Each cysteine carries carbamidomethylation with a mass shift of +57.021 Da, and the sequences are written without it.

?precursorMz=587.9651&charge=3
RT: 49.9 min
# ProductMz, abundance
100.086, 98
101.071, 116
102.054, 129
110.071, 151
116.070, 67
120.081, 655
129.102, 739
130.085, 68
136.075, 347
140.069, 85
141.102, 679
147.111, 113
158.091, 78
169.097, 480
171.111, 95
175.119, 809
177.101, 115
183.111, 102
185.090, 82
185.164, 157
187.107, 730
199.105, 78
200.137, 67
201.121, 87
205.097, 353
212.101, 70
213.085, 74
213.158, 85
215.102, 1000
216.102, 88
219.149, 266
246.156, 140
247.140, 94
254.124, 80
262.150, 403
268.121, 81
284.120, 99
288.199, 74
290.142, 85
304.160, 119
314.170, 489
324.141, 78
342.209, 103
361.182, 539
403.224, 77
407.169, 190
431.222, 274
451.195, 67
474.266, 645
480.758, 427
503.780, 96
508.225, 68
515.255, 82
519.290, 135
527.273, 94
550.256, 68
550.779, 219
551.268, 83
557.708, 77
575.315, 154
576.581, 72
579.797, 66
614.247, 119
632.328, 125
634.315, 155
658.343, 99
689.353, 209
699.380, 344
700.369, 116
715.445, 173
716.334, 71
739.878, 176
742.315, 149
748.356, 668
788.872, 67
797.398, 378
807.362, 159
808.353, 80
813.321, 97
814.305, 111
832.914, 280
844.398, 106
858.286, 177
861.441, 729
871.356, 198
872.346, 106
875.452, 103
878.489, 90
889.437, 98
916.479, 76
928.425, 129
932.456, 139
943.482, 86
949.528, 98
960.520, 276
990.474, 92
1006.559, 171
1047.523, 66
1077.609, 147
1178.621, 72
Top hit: PADGNETAGAYKIAVER (99%)
Elemental formula: C75H120N22O27
Calculated mass: 1760.8693 Da
Mass error: +2.3 ppm
Intensity explained: 25%
Backbone bonds with an ion: 11 of 16
Protein: transketolase (AXG93_3340s1130, A0A176VV86)
Organism: Marchantia polymorpha
Residues the ladder does not order: G4-T7, A10-Y11, K12-I13
Peak labels: 175.119 (y1), 141.102 (a2), 474.266 (y4), 169.097 (b2), 797.398 (y15++), 136.075 (Imm-Y), 832.914 (y16++), 739.878 (y14++), 715.445 (y6), 1006.559 (y9), 1077.609 (y10), 102.054 (Imm-E), 304.160 (y2), 284.120 (b3), 949.528 (y8), 503.780 (y9++), 158.091 (y1-NH3), 403.224 (y3), 788.872 (y15-NH3++)

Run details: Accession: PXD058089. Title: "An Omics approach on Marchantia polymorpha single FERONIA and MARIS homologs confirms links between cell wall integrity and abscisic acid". Source organism: Marchantia polymorpha. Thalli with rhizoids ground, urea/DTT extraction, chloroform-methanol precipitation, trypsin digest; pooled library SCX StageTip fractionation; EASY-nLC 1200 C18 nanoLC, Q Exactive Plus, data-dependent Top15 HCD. The sample: run type: fraction series; material: thallus with rhizoids; pooled conditions: Tak-1, Tak-2, Mpfer-1, Mpmri-1; extract: strong cation exchange fractionation; fraction: SCX fraction 7. Digestion was done with trypsin. Fragmentation was carried out by HCD, with Q Exactive Plus as the instrument.